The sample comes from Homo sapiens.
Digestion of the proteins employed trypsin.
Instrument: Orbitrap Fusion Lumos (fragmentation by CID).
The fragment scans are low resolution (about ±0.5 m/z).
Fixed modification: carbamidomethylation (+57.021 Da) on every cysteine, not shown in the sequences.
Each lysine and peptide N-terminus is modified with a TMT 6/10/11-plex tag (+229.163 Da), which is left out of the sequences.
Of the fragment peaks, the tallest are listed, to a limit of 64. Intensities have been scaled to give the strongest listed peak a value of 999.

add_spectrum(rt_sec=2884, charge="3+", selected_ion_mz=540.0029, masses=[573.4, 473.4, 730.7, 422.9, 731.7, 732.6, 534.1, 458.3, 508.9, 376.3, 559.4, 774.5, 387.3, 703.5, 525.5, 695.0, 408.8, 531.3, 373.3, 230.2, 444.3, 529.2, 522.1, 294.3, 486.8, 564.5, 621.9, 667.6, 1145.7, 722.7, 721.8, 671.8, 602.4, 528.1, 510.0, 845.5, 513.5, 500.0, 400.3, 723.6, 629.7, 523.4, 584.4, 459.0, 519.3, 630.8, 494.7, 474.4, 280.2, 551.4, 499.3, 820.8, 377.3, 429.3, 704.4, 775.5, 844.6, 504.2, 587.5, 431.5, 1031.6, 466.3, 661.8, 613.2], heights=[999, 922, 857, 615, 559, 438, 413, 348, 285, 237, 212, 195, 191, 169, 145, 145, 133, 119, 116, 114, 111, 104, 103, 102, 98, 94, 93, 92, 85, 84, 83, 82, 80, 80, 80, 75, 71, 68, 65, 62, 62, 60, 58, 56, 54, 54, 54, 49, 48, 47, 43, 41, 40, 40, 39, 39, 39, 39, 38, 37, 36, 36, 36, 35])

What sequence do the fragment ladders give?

Taking the precursor at m/z 540.0029 with its charge of 3+, we get a neutral mass of 1616.987 Da.

Beginning at water plus a proton (19.018), read the y ions from the C-terminus:
y1 376.3: +357.3 = K(+229.16)
y2 473.4: +97.1 = P
y3 602.4: +129.0 = E
y4 703.5: +101.1 = T
y5 774.5: +71.0 = A
y6 845.5: +71.0 = A
y7 1031.6: +186.1 = W
From the final y ion to the whole peptide (MH+): 586.4 = K(+229.16) with the terminal +229.16

b series, read from the N-terminus, starting from a proton (1.007):
b1 587.5: +586.5 = K(+229.16) with the terminal +229.16
b3 844.6: +257.1 = a mass that would fit A + W, or C(+57.02) + P, or E + Q, or R + T
b(n) 1145.7: +301.1 = a mass that would fit D + W
Spacing between the final b ion and MH+ minus water: 454.3 = a mass that would fit K(+229.16) + P

So the match is KWAATEPK, and its mass works out to 1616.986 Da.

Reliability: confident
Annotated peaks: 294.3 b1²⁺, 376.3 y1, 377.3 y1+i, 387.3 b2²⁺, 422.9 b3²⁺, 458.3 b4²⁺, 473.4 y2, 474.4 y2+i, 500.0 b5-H2O²⁺, 508.9 b5²⁺, 534.1 precursor-H2O³⁺, 559.4 a1, 564.5 b6-H2O²⁺, 573.4 b6²⁺, 584.4 y3-H2O, 587.5 b1, 602.4 y3, 621.9 b7²⁺, 703.5 y4, 704.4 y4+i, 774.5 y5, 775.5 y5+i, 844.6 b3, 845.5 y6, 1031.6 y7, 1145.7 b6